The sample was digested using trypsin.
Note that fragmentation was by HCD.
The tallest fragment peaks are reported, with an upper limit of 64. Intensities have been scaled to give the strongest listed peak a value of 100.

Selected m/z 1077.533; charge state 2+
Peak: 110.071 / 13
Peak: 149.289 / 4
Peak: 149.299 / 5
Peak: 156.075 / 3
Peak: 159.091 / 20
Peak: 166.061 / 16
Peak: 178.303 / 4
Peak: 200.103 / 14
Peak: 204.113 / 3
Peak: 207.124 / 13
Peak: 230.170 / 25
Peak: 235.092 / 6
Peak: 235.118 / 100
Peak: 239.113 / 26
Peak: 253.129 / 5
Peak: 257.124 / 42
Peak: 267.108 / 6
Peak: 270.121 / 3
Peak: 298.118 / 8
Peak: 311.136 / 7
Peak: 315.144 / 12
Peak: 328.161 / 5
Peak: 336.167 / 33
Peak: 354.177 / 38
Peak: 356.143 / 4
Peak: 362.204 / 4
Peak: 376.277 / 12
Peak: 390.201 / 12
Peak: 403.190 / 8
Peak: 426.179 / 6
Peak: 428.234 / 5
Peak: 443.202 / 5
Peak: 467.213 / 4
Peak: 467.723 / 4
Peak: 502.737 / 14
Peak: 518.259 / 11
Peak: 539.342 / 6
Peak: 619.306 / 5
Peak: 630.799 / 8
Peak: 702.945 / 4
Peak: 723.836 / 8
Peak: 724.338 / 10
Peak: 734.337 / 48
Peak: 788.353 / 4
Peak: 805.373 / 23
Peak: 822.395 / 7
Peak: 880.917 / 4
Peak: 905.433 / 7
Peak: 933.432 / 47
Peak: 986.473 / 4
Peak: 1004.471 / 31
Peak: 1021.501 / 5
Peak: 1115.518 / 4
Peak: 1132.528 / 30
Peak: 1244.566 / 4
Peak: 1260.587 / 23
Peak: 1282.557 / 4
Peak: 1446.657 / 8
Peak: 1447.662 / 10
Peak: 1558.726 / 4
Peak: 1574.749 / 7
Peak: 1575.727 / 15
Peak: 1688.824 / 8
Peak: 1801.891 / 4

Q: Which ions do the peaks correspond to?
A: y2 at 257.124, y3 at 354.177, b1 at 390.201, b2 at 518.259, b3 at 619.306, b4 at 734.337, b5 at 805.373, b6 at 933.432, b7 at 1004.471, b8 at 1132.528, b9 at 1260.587, b10 at 1446.657, y2-H2O at 239.113, y3-H2O at 336.167, b5-NH3 at 788.353, a1 at 362.204, a6 at 905.433, internal AQ at 200.103, internal PH-CO at 207.124, internal PH at 235.118, internal QW at 315.144, internal QAQ at 328.161, internal QQW at 443.202, Imm-H at 110.071, Imm-W at 159.091, cleaved tag at 230.170, b10 13C at 1447.662

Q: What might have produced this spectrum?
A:
1. (+229.16)-C(+57.02)QTDAQAQQWQLLPHT (confidence 0.99)